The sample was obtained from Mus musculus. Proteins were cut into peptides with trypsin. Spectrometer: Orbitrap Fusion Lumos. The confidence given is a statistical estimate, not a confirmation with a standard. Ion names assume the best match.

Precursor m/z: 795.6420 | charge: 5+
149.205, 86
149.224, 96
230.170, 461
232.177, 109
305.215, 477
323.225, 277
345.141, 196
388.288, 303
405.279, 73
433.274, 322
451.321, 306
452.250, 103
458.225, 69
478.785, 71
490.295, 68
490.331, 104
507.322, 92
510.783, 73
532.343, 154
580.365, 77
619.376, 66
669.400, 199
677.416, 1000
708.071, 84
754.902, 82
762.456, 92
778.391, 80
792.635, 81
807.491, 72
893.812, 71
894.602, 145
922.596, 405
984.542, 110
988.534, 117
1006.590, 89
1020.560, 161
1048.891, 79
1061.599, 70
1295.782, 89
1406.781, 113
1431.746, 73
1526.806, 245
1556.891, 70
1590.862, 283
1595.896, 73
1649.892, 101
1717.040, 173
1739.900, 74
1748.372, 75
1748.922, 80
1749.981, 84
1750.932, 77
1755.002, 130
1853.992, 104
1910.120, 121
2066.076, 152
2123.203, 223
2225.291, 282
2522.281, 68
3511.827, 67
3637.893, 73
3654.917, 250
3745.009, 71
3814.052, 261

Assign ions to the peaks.
451.321 is y1 | 580.365 is y2 | 677.416 is y3 | 1295.782 is y6 | 1595.896 is y9 | 1526.806 is y19²⁺ | 433.274 is b1 | 490.295 is b2 | 922.596 is b3 | 1406.781 is b7 | 1910.120 is b9 | 1061.599 is b11²⁺ | 708.071 is b11³⁺ | 893.812 is b16³⁺ | 405.279 is a1 | 894.602 is a3 | 619.376 is internal-EGK(tmtpro) | 988.534 is internal-PEEEAK(tmtpro) | 305.215 is whole tag

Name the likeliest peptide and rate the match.
(tmtpro)-QGK(tmtpro)PEEEAK(tmtpro)PDEQGQDEGK(tmtpro)PEK(tmtpro)
Confidence in the match: 99%
Close rivals: n/a

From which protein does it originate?
Transcription elongation factor A protein-like 3 (Tceal3, Q8R0A5), residues 46 to 67 (other genes whose proteins hold it: 1).

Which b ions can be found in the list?
b1, b2, b3, b7, b9, b11 and b16.

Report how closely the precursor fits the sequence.
Expected m/z 795.6415; deviation +0.6 ppm.